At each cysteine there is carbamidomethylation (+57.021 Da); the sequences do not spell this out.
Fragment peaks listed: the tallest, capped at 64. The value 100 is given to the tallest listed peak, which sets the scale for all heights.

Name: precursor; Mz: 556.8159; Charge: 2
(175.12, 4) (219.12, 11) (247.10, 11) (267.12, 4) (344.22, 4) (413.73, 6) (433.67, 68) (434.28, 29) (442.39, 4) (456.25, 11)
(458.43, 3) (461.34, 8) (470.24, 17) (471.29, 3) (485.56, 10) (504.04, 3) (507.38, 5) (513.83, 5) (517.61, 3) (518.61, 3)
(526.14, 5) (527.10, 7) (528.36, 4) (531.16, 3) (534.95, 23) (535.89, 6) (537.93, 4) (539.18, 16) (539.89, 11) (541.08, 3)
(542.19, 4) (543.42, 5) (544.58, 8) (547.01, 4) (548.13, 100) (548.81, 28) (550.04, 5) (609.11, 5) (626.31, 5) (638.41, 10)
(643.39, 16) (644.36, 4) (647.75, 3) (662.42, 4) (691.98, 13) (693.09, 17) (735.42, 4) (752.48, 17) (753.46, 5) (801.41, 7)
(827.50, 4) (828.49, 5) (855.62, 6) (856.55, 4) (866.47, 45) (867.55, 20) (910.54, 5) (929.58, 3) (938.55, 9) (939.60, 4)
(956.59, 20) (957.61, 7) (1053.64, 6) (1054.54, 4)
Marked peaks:
175.12  y1
643.39  y5
855.62  y7
956.59  y8
638.41  b6
752.48  b7
938.55  b8
344.22  y2-NH3
626.31  y5-NH3
735.42  b7-NH3
442.39  a4
910.54  a8
548.13  prec-H2O^2
644.36  y5 M+1
753.46  b7 M+1
957.61  y8 M+1
Candidate: RTVLPANWR, very strong, 99%
Formula: C50H81N17O12 | Bond coverage: 6 of 8 | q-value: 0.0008 | Stretches of unproven order: V3-L4, P5-A6

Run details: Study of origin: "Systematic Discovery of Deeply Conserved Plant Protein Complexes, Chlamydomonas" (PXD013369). Source species: Chlamydomonas reinhardtii. Recorded for this sample: run type: fraction series; strain: UTEX 2337 (cell wall-less); material: whole cells; extract: nuclear extract (CelLytic PN kit); method: size exclusion fractionation (BioSep-SEC-s4000), Orbitrap Fusion; fraction: 34. Protein digestion was performed with trypsin. Fragments were measured at unit resolution, so match them within 0.5 m/z.